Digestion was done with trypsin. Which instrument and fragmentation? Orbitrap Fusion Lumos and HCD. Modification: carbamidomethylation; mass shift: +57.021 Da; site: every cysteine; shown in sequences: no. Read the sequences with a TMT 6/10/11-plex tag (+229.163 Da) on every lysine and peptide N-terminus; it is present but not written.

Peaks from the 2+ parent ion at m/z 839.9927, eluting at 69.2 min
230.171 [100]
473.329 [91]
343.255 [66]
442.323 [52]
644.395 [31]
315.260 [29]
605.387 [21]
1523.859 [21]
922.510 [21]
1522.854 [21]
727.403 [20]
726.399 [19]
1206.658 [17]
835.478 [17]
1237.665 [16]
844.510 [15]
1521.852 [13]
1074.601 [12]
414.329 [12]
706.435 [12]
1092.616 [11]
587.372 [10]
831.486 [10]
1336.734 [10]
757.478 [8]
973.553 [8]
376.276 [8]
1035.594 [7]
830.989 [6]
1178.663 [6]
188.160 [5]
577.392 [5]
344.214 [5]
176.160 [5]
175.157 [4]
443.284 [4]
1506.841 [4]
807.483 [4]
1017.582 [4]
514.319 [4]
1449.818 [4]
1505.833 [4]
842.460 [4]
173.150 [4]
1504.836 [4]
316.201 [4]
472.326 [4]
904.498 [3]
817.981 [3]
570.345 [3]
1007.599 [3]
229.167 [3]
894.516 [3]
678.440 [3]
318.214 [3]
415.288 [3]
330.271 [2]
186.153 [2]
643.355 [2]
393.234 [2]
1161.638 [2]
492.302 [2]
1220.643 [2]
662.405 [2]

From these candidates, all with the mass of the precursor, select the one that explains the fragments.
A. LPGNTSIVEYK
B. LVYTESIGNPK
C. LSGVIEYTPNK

Candidate B: LVYTESIGNPK.

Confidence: 99%
Annotated peaks: cleaved tag at 230.171 | y2 at 473.329 | b1 at 343.255 | b2 at 442.323 | y4 at 644.395 | a1 at 315.260 | b3 at 605.387 | b6 at 922.510 | b9 at 1206.658 | b5 at 835.478 | y9 at 1237.665 | y6 at 844.510 | y8 at 1074.601 | a2 at 414.329 | b4 at 706.435 | b8 at 1092.616 | y3 at 587.372 | parent-NH3++ at 831.486 | y10 at 1336.734 | y5 at 757.478 | y7 at 973.553 | y1 at 376.276 | b7 at 1035.594 | parent-H2O++ at 830.989 | a9 at 1178.663 | a3 at 577.392 | a5 at 807.483 | b7-H2O at 1017.582 | b6-H2O at 904.498 | y3-NH3 at 570.345 | a7 at 1007.599 | a6 at 894.516 | a4 at 678.440 | y9-NH3 at 1220.643